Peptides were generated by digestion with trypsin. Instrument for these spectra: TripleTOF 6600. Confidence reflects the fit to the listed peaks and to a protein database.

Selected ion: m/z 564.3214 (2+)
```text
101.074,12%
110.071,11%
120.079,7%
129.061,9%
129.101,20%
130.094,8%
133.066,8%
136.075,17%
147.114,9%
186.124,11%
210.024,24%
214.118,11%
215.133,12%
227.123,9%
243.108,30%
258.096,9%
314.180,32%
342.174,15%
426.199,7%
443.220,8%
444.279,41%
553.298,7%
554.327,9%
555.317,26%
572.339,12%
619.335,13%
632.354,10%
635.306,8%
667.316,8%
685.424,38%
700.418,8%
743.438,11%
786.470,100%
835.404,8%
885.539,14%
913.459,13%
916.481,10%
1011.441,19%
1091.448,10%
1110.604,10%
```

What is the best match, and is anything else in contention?
- GANVTLQPISK - 0.99

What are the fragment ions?
y1-H2O 129.101
y1 147.114
internal NV-CO 186.124
internal NV 214.118
b3 243.108
a4 314.180
b4 342.174
b5-NH3 426.199
b5 443.220
y4 444.279
y5-H2O 554.327
precursor-H2O^2 555.317
y5 572.339
y6 685.424
y7 786.470
y8 885.539

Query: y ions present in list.
y1, y4, y5, y6, y7 and y8.

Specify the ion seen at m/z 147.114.
m/z: 147.114 | Ion: y1 | Description: the last residue (K), charge 1+